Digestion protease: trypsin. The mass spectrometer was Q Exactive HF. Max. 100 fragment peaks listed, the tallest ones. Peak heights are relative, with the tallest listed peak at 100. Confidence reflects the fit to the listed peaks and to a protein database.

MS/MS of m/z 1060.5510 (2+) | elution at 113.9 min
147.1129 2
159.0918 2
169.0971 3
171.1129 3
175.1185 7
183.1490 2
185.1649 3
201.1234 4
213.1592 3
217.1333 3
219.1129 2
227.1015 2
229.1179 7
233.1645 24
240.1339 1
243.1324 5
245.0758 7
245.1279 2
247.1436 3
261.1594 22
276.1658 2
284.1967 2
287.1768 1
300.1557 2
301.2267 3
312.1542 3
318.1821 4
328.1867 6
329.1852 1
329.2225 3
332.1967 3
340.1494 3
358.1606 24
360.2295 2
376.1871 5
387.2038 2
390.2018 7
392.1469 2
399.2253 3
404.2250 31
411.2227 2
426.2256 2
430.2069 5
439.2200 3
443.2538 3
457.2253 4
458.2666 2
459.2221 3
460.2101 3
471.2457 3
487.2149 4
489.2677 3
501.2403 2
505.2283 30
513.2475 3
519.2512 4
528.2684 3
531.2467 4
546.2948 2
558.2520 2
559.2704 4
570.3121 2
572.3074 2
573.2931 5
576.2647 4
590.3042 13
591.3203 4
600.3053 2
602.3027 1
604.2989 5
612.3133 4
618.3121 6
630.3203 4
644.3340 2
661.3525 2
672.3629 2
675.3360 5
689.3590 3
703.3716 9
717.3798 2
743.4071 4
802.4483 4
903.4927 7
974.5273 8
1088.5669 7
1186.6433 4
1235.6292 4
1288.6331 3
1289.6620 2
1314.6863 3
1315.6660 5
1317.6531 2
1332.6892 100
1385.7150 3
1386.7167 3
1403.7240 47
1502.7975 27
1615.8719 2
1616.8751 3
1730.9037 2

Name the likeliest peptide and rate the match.
FLEDIVAPFNATVIADQTR, confident

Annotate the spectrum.
175.1185	y1
276.1658	y2
404.2250	y3
519.2512	y4
703.3716	y6
903.4927	y8
974.5273	y9
1088.5669	y10
1235.6292	y11
1332.6892	y12
1403.7240	y13
1502.7975	y14
1615.8719	y15
1730.9037	y16
261.1594	b2
390.2018	b3
505.2283	b4
618.3121	b5
717.3798	b6
501.2403	y4-H2O
1314.6863	y12-H2O
1315.6660	y12-NH3
1385.7150	y13-H2O
487.2149	b4-H2O
600.3053	b5-H2O
233.1645	a2
169.0971	int(AP)
171.1129	int(VA)
185.1649	int(IV-CO)
201.1234	int(TV)
213.1592	int(IV)
217.1333	int(PF-CO)
229.1179	int(DI)
243.1324	int(LE)
245.0758	int(ED)
245.1279	int(PF)
284.1967	int(IVA)
300.1557	int(IAD)
328.1867	int(DIV)
340.1494	int(LED-H2O)
358.1606	int(LED)
399.2253	int(DIVA)
430.2069	int(APFN)
457.2253	int(EDIV)
471.2457	int(LEDI)
630.3203	int(PFNATV)
1386.7167	y13-H2O M+1
1616.8751	y15 M+1